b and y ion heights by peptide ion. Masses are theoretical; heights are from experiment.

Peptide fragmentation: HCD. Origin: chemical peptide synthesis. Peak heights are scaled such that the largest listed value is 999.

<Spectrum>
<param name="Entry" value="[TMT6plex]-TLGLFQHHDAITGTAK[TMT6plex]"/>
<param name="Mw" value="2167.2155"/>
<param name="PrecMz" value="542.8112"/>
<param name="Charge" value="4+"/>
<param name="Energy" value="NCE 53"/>
<mz>331.2179 376.2757 444.3019 447.3128 501.3234 513.8004 548.3605 582.3298 605.3820 614.4075 639.8433 640.3514 675.3618 706.4297 761.4759 889.5345 890.5508 1026.5934</mz>
<h>410 839 290 609 999 30 90 20 120 659 120 80 10 30 280 280 120 40</h>
<label>"b1" "y1" "b2" "y2" "b3" "b7++" "y3" "b8++" "y4" "b4" "b9++" "y10++" "b10++" "y5" "b5" "b6" "y7" "b7"</label>
</Spectrum>

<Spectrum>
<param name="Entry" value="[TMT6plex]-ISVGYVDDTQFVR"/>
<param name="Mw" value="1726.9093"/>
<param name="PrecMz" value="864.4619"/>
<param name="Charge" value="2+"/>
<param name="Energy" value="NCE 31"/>
<mz>175.1190 274.1874 343.2543 421.2558 430.2863 529.3547 549.3143 586.3762 650.3621 749.4395 765.3890 848.5079 880.4159 963.5349 979.4843 1078.5618 1142.5476 1179.6095 1199.5691 1298.6376 1307.6681 1385.6696 1454.7365 1553.8049</mz>
<h>330 50 649 50 400 310 40 180 999 220 500 160 70 310 80 410 50 40 200 80 50 210 20 20</h>
<label>"y1" "y2" "b1" "y3" "b2" "b3" "y4" "b4" "y5" "b5" "y6" "b6" "y7" "b7" "y8" "b8" "y9" "b9" "y10" "y11" "b10" "y12" "b11" "b12"</label>
</Spectrum>

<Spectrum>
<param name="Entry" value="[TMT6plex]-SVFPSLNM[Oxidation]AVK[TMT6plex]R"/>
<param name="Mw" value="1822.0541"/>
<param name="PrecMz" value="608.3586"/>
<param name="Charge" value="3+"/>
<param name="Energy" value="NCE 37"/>
<mz>175.1190 266.6920 316.2263 317.2022 351.7448 416.2707 425.2625 532.3768 563.3391 630.8684 660.3918 702.4824 704.4026 747.4238 753.9368 824.9785 860.5079 963.5607 974.5508 1260.7296</mz>
<h>250 30 30 210 100 330 10 20 999 120 20 50 60 280 20 40 130 10 70 40</h>
<label>"y1" "y2++" "y3++" "b1" "y4++" "b2" "y5++" "y2" "b3" "y9++" "b4" "y4" "y10++" "b5" "y11++" "b11++" "b6" "y6" "b7" "y9"</label>
</Spectrum>

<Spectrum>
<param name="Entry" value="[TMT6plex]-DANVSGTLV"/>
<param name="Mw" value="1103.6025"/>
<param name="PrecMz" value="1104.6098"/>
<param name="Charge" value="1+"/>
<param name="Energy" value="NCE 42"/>
<mz>231.1703 345.1971 416.2343 530.2772 629.3456 716.3776 773.3991 874.4468</mz>
<h>20 889 500 999 160 90 80 30</h>
<label>"y2" "b1" "b2" "b3" "b4" "b5" "b6" "b7"</label>
</Spectrum>

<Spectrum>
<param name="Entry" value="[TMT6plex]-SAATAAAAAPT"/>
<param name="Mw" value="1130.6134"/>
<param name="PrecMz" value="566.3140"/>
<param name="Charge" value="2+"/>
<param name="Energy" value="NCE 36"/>
<mz>217.1183 288.1554 317.2022 388.2393 459.2765 560.3242 631.3613 702.3984 773.4355 844.4726 915.5097</mz>
<h>999 50 20 40 70 120 300 370 370 350 140</h>
<label>"y2" "y3" "b1" "b2" "b3" "b4" "b5" "b6" "b7" "b8" "b9"</label>
</Spectrum>

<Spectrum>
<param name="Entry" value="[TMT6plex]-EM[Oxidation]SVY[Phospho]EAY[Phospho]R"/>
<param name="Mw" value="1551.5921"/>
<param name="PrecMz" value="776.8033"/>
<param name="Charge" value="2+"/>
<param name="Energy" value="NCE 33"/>
<mz>175.1190 359.2128 418.1486 489.1857 506.2482 593.2802 618.2283 692.3486 861.2580 935.3783 960.3264 1047.3584 1064.4209 1135.4580 1194.3938 1378.4877</mz>
<h>999 699 260 559 250 110 110 290 200 120 150 340 230 240 110 190</h>
<label>"y1" "b1" "y2" "y3" "b2" "b3" "y4" "b4" "y5" "b5" "y6" "y7" "b6" "b7" "y8" "b8"</label>
</Spectrum>

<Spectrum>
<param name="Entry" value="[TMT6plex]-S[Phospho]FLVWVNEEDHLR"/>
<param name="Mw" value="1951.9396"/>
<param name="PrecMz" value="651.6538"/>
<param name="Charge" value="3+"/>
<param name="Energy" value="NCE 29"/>
<mz>175.1190 213.1346 270.6481 288.2030 335.1694 397.1686 399.6907 425.2619 456.7121 506.2463 540.2889 544.2370 599.2860 648.8202 657.3210 669.3315 756.3895 798.3741 833.3792 889.9213 912.4170 942.4688 1011.4854 1041.5372 1197.5647</mz>
<h>80 50 20 60 20 60 30 170 240 160 120 40 190 20 410 240 999 200 20 10 819 350 250 60 80</h>
<label>"y1" "y3++" "y4++" "y2" "y5++" "b1" "y6++" "y3" "y7++" "y8++" "y4" "b2" "y9++" "y10++" "b3" "y5" "b4" "y6" "b11++" "b12++" "y7" "b5" "y8" "b6" "y9"</label>
</Spectrum>

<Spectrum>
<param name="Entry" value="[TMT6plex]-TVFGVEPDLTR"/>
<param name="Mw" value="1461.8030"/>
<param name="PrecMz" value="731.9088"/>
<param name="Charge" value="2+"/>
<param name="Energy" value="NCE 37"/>
<mz>175.1190 276.1666 331.2179 389.2507 430.2863 504.2776 577.3547 601.3304 634.3762 730.3730 733.4446 829.4414 862.4872 886.4629 959.5400 1033.5312 1074.5669 1132.5997 1187.6510 1288.6986</mz>
<h>490 90 579 999 500 20 220 689 440 70 380 40 529 210 10 270 310 170 30 60</h>
<label>"y1" "y2" "b1" "y3" "b2" "y4" "b3" "y5" "b4" "y6" "b5" "y7" "b6" "y8" "b7" "y9" "b8" "y10" "b9" "b10"</label>
</Spectrum>

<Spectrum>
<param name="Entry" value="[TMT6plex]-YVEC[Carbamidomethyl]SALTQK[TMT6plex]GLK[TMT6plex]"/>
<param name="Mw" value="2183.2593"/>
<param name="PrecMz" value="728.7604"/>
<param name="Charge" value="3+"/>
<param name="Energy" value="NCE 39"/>
<mz>376.2757 393.2336 452.3232 489.3598 492.3019 516.3525 546.3813 566.8763 621.3445 623.4184 658.9370 702.4529 781.3752 782.4683 819.9499 846.9896 848.4606 868.4072 896.5238 903.6392 939.4443 1052.5284 1132.7454 1153.5760 1281.6346</mz>
<h>779 999 210 160 529 180 689 280 509 140 110 130 240 240 130 320 210 320 300 180 400 190 160 70 70</h>
<label>"y1" "b1" "y4++" "y2" "b2" "y5++" "y3" "y6++" "b3" "y7++" "y8++" "y9++" "b4" "y10++" "b10++" "y11++" "b11++" "b5" "y12++" "y4" "b6" "b7" "y6" "b8" "b9"</label>
</Spectrum>

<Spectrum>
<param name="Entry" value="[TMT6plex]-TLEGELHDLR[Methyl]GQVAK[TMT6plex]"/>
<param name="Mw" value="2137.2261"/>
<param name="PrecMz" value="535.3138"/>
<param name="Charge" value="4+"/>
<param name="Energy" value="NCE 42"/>
<mz>224.1601 331.2179 376.2757 422.9208 444.3019 447.3128 451.2927 460.6155 505.2794 507.8347 522.6369 531.6246 546.3813 562.7929 565.3481 573.3445 619.3349 630.3660 633.8776 674.4398 690.4197 754.9410 759.4086 783.4517 796.9333 847.9730 872.4927 881.9861 904.5150 1124.5785</mz>
<h>10 370 310 410 430 480 60 20 30 999 40 30 160 110 859 350 20 430 400 40 80 10 619 60 20 20 120 10 10 10</h>
<label>"y2++" "b1" "y1" "y9+++" "b2" "y2" "y6++" "y10+++" "b7++" "y7++" "y12+++" "b12+++" "y3" "b8++" "y8++" "b3" "b9++" "b4" "y9++" "y4" "y10++" "y11++" "b5" "y12++" "b12++" "y13++" "b6" "b14++" "y14++" "b8"</label>
</Spectrum>

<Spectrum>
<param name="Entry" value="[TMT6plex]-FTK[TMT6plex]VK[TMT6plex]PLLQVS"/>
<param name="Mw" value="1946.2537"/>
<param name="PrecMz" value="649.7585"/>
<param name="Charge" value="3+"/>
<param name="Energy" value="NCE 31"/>
<mz>106.0499 205.1183 333.1768 377.2386 418.2757 467.8099 646.4389 656.3978 751.5073 786.0184 808.0493 872.0786</mz>
<h>100 400 200 200 100 200 999 200 300 100 500 700</h>
<label>"y1" "y2" "y3" "b1" "b3++" "b4++" "b5++" "y6" "b7++" "y10++" "b8++" "b9++"</label>
</Spectrum>

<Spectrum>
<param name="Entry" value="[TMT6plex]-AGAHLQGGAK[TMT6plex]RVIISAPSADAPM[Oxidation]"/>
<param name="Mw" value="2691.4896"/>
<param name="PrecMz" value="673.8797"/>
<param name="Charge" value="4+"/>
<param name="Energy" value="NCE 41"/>
<mz>166.0532 263.1060 283.6660 301.2073 334.1431 340.2081 358.2288 404.2374 429.2659 502.6404 535.6631 566.3248 573.3578 611.0526 640.0632 663.7422 679.4089 696.0931 725.1038 753.4569 787.1252 802.9911 807.4675 859.5331 916.0751 959.5912 995.1097</mz>
<h>330 999 50 30 40 20 30 20 80 30 20 90 50 50 120 100 30 20 70 20 320 20 20 30 20 30 30</h>
<label>"y1" "y2" "b4++" "b1" "y3" "b5++" "b2" "b6++" "b3" "b11+++" "b12+++" "b4" "b13+++" "b14+++" "b15+++" "b16+++" "b5" "b17+++" "b18+++" "b11++" "b20+++" "b12++" "b6" "b13++" "b14++" "b15++" "b16++"</label>
</Spectrum>

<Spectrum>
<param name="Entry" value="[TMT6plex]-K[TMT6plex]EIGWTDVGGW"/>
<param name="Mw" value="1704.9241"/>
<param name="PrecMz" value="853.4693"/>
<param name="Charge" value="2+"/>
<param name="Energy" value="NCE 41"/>
<mz>205.0972 262.1186 319.1401 536.8314 587.3552 587.4281 644.8687 694.4030 716.4707 722.9136 829.5547 886.5762 1072.6555 1288.7301</mz>
<h>180 100 30 150 70 140 999 20 220 30 70 140 30 100</h>
<label>"y1" "y2" "y3" "b5++" "b6++" "b1" "b7++" "b8++" "b2" "b9++" "b3" "b4" "b5" "b7"</label>
</Spectrum>